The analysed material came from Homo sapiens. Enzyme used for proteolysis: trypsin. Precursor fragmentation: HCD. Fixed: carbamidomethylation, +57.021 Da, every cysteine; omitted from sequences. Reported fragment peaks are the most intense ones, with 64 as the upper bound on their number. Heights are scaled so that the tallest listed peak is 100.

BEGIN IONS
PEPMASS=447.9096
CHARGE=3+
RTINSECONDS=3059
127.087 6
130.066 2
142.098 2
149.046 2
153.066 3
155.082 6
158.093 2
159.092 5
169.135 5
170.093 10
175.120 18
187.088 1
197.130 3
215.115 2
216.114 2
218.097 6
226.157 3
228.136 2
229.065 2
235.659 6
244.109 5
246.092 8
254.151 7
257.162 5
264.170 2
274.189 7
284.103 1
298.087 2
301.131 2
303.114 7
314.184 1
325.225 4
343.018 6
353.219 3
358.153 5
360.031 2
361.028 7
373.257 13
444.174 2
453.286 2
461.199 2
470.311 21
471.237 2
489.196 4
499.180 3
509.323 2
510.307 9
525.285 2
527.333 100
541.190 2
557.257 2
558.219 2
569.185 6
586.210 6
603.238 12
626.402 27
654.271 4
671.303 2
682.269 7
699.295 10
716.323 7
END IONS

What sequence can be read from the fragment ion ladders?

The 3+ precursor at m/z 447.9096 corresponds to a neutral mass of 1340.707 Da.

y series, read from the C-terminus, starting from water plus a proton (19.018):
y1 175.120: +156.102 = R
y2 274.189: +99.069 = V
y3 373.257: +99.068 = V
y4 470.311: +97.054 = P
y5 527.333: +57.022 = G
y6 626.402: +99.069 = V
Gap from the last y ion to MH+: 715.31 = a gap, not read here

b-ion series, N-terminus onward, starting at 1.007 (a proton):
b2 246.092: +245.085 = a gap that fits M + N (order open)
b3 303.114: +57.022 = G
b4 489.196: +186.082 = W
b5 603.238: +114.042 = N
b6 716.323: +113.085 = L/I

The steps fix [gap 245.085]GWNLVGPVVR, where a mass stands for residues that they leave open. Leu and Ile weigh the same, so both are written L.

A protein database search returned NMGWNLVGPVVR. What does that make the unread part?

- NM: calculated 245.083, observed 245.085
The peptide's calculated mass is 1340.702 Da.

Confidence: 99%
Fragment assignments: 127.087 [int(GP-CO)] | 155.082 [int(GP)] | 158.093 [y1-NH3] | 159.092 [W immonium] | 169.135 [int(PV-CO)] | 175.120 [y1] | 197.130 [int(PV)] | 216.114 [int(GW-CO)] | 218.097 [a2] | 228.136 [int(NL)] | 229.065 [b2-NH3] | 235.659 [y4^2] | 244.109 [int(GW)] | 246.092 [b2] | 254.151 [int(VGP)] | 257.162 [y2-NH3] | 264.170 [y5^2] | 274.189 [y2] | 301.131 [int(WN)] | 303.114 [b3] | 353.219 [int(VGPV)] | 358.153 [int(GWN)] | 373.257 [y3] | 453.286 [y4-NH3] | 461.199 [a4] | 470.311 [y4] | 471.237 [int(GWNL)] | 489.196 [b4] | 510.307 [y5-NH3] | 527.333 [y5] | 586.210 [b5-NH3] | 603.238 [b5] | 626.402 [y6] | 699.295 [b6-NH3] | 716.323 [b6]